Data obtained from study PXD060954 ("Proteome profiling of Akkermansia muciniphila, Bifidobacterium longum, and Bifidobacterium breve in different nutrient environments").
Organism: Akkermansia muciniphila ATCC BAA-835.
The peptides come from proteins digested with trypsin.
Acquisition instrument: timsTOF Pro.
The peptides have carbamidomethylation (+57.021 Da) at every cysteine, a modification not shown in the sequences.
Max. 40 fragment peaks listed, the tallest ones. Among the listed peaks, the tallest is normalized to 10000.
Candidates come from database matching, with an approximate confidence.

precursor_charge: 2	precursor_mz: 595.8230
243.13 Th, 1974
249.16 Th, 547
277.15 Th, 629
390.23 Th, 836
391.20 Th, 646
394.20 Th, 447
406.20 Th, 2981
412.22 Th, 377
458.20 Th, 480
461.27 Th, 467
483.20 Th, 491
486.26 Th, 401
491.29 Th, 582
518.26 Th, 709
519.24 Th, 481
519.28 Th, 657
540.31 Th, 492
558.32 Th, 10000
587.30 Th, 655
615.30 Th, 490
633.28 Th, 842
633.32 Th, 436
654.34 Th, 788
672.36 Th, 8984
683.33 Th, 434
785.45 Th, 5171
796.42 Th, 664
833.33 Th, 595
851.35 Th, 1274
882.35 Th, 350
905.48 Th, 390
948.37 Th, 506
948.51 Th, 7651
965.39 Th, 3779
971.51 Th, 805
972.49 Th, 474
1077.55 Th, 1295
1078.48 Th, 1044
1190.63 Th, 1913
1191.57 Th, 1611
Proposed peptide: LEYLNPAGSVK (99%)
Modifications: none; Elemental formula: C54H87N13O17; Monoisotopic mass: 1189.6343 Da; Precursor error: -2.4 ppm; Backbone bonds with an ion: 7 of 10; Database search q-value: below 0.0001; Taxon: Akkermansia muciniphila; Residues whose order the peaks leave open: G8-K11
Annotation: 243.13 is b2, 249.16 is int(YL-CO), 277.15 is int(YL), 390.23 is y4, 391.20 is int(YLN), 406.20 is b3, 412.22 is int(PAGSV), 461.27 is y5, 491.29 is a4, 519.28 is b4, 540.31 is y6-H2O, 558.32 is y6, 633.32 is b5, 672.36 is y7, 785.45 is y8, 948.51 is y9, 1077.55 is y10